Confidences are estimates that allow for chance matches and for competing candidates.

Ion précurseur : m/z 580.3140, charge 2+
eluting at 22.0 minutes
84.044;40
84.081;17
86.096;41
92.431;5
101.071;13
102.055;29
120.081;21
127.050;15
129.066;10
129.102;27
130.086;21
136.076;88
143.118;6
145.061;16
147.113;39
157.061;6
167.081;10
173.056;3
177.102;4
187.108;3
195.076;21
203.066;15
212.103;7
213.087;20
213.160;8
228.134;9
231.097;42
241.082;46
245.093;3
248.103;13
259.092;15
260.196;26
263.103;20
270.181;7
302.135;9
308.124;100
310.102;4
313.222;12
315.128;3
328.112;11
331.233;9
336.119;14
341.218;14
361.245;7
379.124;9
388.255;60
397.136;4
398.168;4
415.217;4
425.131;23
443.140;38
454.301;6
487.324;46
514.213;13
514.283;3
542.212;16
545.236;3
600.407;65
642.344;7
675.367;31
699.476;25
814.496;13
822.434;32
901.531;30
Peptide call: EESDVLVGAIK (very high, 99%)
Formula: C50H86N12O19
Explained intensity: 59%
Bond coverage: 9 of 10
Source protein: Glutamyl-tRNA reductase (hemA, P56125)
Residues: 413-423
Organism: Helicobacter pylori
Observed mass: 1158.613 Da
Fragment matches: {"Imm-E-H2O": 84.044, "Imm-K-NH3": 84.081, "Imm-L/I": 86.096, "internal GA-CO": 101.071, "a1": 102.055, "internal GA": 129.066, "y1-H2O": 129.102, "y1-NH3": 130.086, "y1": 147.113, "internal SD": 203.066, "internal VL": 213.160, "internal VGA": 228.134, "a2": 231.097, "b2-H2O": 241.082, "b2": 259.092, "y2": 260.196, "internal LVG": 270.181, "internal SDV": 302.135, "y3-H2O": 313.222, "b3-H2O": 328.112, "y3": 331.233, "internal LVGA": 341.218, "y4": 388.255, "internal SDVL": 415.217, "b4-H2O": 443.140, "y5": 487.324, "b5-H2O": 542.212, "y6": 600.407, "y7": 699.476, "y8": 814.496, "y9": 901.531}

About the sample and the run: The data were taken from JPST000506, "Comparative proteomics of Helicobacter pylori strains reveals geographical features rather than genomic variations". Conditions of this sample: organism: Helicobacter pylori. Protease used: trypsin.